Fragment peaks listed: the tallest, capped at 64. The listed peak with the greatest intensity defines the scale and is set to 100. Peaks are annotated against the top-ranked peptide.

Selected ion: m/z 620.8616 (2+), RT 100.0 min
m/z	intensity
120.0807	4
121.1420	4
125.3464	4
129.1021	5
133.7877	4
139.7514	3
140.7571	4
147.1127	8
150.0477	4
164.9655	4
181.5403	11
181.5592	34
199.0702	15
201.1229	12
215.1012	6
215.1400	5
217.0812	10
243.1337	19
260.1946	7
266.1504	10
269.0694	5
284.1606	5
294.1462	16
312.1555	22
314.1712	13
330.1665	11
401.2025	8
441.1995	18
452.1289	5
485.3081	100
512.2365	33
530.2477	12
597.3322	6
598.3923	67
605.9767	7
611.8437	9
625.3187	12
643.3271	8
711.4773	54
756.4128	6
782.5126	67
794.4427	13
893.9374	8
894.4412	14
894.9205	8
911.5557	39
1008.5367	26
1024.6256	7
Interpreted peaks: 147.11 y1 +K; 260.19 y2 +L; 485.31 y4 +PQ; 598.39 y5 +L; 711.48 y6 +I; 782.51 y7 +A; 911.56 y8 +E; 1024.63 y9 +L; 217.08 b2 +ES; 330.17 b3 +L; 530.25 b5 +EA; 643.33 b6 +I; 756.41 b7 +L; 129.10 y1-H2O; 199.07 b2-H2O; 312.16 b3-H2O; 441.20 b4-H2O; 512.24 b5-H2O; 625.32 b6-H2O; 201.12 int(SL); 215.14 int(LE-CO); 243.13 int(LE); 314.17 int(LEA); 401.20 int(SLEA)
Match: ESLEAILPQLK
P(correct): 0.99
Could also be: none close
Modified residues: none | Molecular formula: C56H97N13O18 | Calculated monoisotopic mass: 1239.7075 Da | Intensity explained: 72% | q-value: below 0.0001 | Observed mass: 1239.709 Da

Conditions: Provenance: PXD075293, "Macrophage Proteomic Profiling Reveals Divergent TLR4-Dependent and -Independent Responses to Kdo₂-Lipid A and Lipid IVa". The sample analysed here came from Mus musculus. Recorded for this sample: strain: immortalized bone-marrow-derived macrophages (iBMDM); material: cells; genotype: wild type; treatment: Pam3CSK4 priming then transfected Kdo2-lipid A (double stimulation); time: 6 h priming then 24 h transfection. The peptides come from proteins digested with trypsin. MS/MS on LTQ Orbitrap Elite, fragmentation by HCD.